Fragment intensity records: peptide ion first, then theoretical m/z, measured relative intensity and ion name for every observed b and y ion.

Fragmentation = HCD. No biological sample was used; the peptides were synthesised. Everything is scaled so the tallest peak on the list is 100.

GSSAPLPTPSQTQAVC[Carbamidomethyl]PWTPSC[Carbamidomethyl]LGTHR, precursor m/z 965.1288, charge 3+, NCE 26
175.12	3	y1
232.09	2	b3
303.13	7	b4
400.18	3	b5
464.23	11	y8(2+)
513.27	8	b6
514.75	2	y9(2+)
656.32	17	y11(2+)
711.37	3	b8
736.33	12	y12(2+)
927.45	46	y8
1028.49	15	y9
1092.01	37	y19(2+)
1124.56	9	b12
1142.53	6	y20(2+)
1191.06	100	y21(2+)
1214.57	3	y10
1247.60	8	y22(2+)
1296.13	81	y23(2+)
1311.63	35	y11
1422.72	6	b15
1471.66	17	y12
1582.75	3	b16
1641.76	3	y14

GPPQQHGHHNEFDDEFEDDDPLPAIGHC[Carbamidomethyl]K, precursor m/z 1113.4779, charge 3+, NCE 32
155.08	16	b2
307.14	27	y2
380.19	7	b4
391.70	6	y7(2+)
444.20	17	y3
501.22	43	y4
610.27	14	b11(2+)
614.31	18	y5
683.81	7	b12(2+)
685.35	13	y6
702.33	6	b7
782.40	100	y7
798.83	27	b14(2+)
839.39	22	b8
863.35	22	b15(2+)
895.48	5	y8
936.89	22	b16(2+)
976.45	11	b9
992.53	75	y9
1001.41	16	b17(2+)
1058.92	12	b18(2+)
1060.45	7	y18(2+)
1090.49	5	b10
1107.56	25	y10
1173.95	48	b20(2+)
1222.59	10	y11
1279.02	11	b22(2+)
1337.62	10	y12
1466.66	9	y13
1613.73	7	y14
1725.70	6	b15

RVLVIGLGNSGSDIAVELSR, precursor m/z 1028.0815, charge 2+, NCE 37
175.12	47	y1
256.18	6	b2
262.15	6	y2
369.26	7	b3
375.24	35	y3
468.33	11	b4
581.41	18	b5
603.35	7	y5
634.85	11	b13(2+)
638.43	8	b6
674.38	11	y6
726.91	6	b15(2+)
751.52	12	b7
787.47	100	y7
808.54	10	b8
922.58	7	b9
1046.55	7	y10
1133.58	6	y11
1247.62	8	y12
1268.70	91	b13
1304.64	17	y13
1381.78	5	b14
1417.73	10	y14
1452.82	15	b15
1474.75	28	y15
1551.89	8	b16
1587.83	18	y16
1680.93	19	b17
1686.90	5	y17
1799.99	10	y18
1899.05	8	y19

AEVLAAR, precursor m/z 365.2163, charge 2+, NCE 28
175.12	31	y1
201.09	2	b2
246.16	13	y2
317.19	100	y3
413.24	2	b4
484.28	1	b5

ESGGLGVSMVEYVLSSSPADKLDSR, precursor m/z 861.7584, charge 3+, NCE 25
175.12	1	y1
217.08	76	b2
262.15	22	y2
274.10	1	b3
309.68	1	y5(2+)
331.12	1	b4
377.18	1	y3
444.21	1	b5
451.24	2	y8(2+)
490.26	1	y4
538.27	1	y10(2+)
581.79	4	y11(2+)
618.36	3	y5
638.33	3	y12(2+)
687.33	9	b8
687.86	3	y13(2+)
769.40	5	y14(2+)
818.37	4	b9
833.92	14	y15(2+)
883.45	25	y16(2+)
901.47	7	y8
917.44	1	b10
948.97	89	y17(2+)
988.51	4	y9
1075.54	4	y10
1161.56	3	b23(2+)
1162.57	8	y11
1184.10	100	y23(2+)
1275.65	4	y12
1374.72	1	y13

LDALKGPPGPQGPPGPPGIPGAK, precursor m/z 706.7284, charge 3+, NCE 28
147.11	4	y1
218.15	2	y2
229.12	2	b2
275.17	3	y3
300.16	3	b3
320.19	1	y7(2+)
368.72	8	y8(2+)
372.22	52	y4
413.24	7	b4
425.25	1	b9(2+)
445.76	11	y10(2+)
473.77	1	b10(2+)
494.28	100	y11(2+)
522.80	19	y12(2+)
537.80	5	b11(2+)
541.33	4	b5
566.31	14	b12(2+)
598.36	5	b6
614.84	4	b13(2+)
635.35	11	y14(2+)
639.38	5	y7
663.36	2	b14(2+)
663.86	3	y15(2+)
691.88	3	b15(2+)
695.41	4	b7
712.39	7	y16(2+)
736.44	23	y8
760.91	10	y17(2+)
789.43	13	y18(2+)
792.46	1	b8
793.46	11	y9
817.44	3	b18(2+)
849.48	16	b9
853.47	6	y19(2+)
873.98	3	b19(2+)
890.51	46	y10
987.56	21	y11
1003.05	10	y22(2+)
1044.58	17	y12
1074.59	14	b11
1131.62	24	b12
1172.64	1	y13
1269.69	1	y14
1382.74	2	b15

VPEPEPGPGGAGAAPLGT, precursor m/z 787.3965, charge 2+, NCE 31
120.07	3	y1
177.09	3	y2
197.13	3	b2
290.17	6	y3
326.17	6	b3
387.22	100	y4
423.22	1	b4
458.26	12	y5
552.27	15	b5
649.32	1	b6
706.34	5	b7
714.38	1	y9
860.41	3	b9
868.45	1	y11
917.44	10	b10
988.47	7	b11
1022.53	5	y13
1045.49	16	b12
1116.53	25	b13
1151.57	1	y14
1187.57	92	b14
1397.71	4	b16

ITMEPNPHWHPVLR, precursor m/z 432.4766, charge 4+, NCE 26
175.12	11	y1
215.14	17	b2
242.67	14	y4(2+)
347.86	3	y8(3+)
404.23	3	y6(2+)
418.23	26	y10(3+)
472.76	16	y7(2+)
484.32	23	y4
521.29	58	y8(2+)
621.38	14	y5
626.84	100	y10(2+)
691.36	15	y11(2+)
756.88	3	y12(2+)
807.46	16	y6
1041.57	8	y8

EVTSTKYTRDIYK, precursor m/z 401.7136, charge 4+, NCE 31
147.11	44	y1
229.12	2	b2
310.18	22	y2
320.17	2	y7(3+)
347.70	2	y5(2+)
356.19	1	b9(3+)
362.87	4	y8(3+)
396.55	18	y9(3+)
398.22	12	y6(2+)
423.26	14	y3
425.56	100	y10(3+)
455.73	1	b8(2+)
459.25	99	y11(3+)
479.75	62	y7(2+)
492.27	4	y12(3+)
533.78	10	b9(2+)
538.29	5	y4
543.80	54	y8(2+)
594.32	58	y9(2+)
637.84	41	y10(2+)
688.36	7	y11(2+)
795.44	7	y6
958.50	16	y7
1066.55	2	b9
1086.59	1	y8

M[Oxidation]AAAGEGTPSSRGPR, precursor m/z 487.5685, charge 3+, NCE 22
219.08	33	b2
290.12	19	b3
361.15	9	b4
378.71	3	y7(2+)
418.18	1	b5
429.23	1	y8(2+)
457.74	17	y9(2+)
522.27	9	y10(2+)
547.22	1	b6
550.78	63	y11(2+)
586.29	88	y12(2+)
621.81	100	y13(2+)
657.33	19	y14(2+)